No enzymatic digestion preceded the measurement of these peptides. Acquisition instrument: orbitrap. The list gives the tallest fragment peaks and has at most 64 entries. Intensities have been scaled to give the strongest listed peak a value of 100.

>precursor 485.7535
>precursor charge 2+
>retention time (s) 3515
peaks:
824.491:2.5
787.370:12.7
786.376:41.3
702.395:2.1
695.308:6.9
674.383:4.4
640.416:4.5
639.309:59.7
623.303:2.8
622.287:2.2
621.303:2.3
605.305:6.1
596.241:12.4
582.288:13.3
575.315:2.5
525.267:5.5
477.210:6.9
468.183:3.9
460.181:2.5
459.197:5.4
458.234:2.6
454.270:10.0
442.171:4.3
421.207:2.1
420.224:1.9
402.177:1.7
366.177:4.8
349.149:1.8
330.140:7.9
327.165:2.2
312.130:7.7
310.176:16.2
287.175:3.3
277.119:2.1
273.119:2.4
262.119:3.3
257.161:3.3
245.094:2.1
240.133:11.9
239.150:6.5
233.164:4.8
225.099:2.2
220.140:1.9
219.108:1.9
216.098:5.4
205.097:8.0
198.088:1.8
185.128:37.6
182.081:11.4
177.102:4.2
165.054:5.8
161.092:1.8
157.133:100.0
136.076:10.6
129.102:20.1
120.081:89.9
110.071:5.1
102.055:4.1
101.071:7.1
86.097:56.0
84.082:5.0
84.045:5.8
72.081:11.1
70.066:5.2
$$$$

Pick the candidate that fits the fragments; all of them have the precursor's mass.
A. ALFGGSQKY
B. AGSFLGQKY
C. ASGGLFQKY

A, sequence ALFGGSQKY. The matched b and y ions number 7 for A, 3 for B and 4 for C.

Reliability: almost certain, 99%
Fragment assignments:
m/z 84.05: immonium Q-NH3
m/z 84.08: immonium K-NH3
m/z 86.10: immonium L/I
m/z 101.07: immonium Q
m/z 120.08: immonium F
m/z 136.08: immonium Y
m/z 157.13: a2
m/z 177.10: int(FG-CO)
m/z 182.08: y1
m/z 185.13: b2
m/z 198.09: int(SQ-H2O)
m/z 205.10: int(FG)
m/z 216.10: int(SQ)
m/z 257.16: int(QK)
m/z 262.12: int(FGG)
m/z 273.12: int(GSQ)
m/z 310.18: y2
m/z 330.14: int(GGSQ)
m/z 349.15: int(FGGS)
m/z 420.22: y3-H2O
m/z 421.21: y3-NH3
m/z 525.27: y4
m/z 582.29: y5
m/z 621.30: y6-H2O
m/z 622.29: y6-NH3
m/z 639.31: y6
m/z 786.38: y7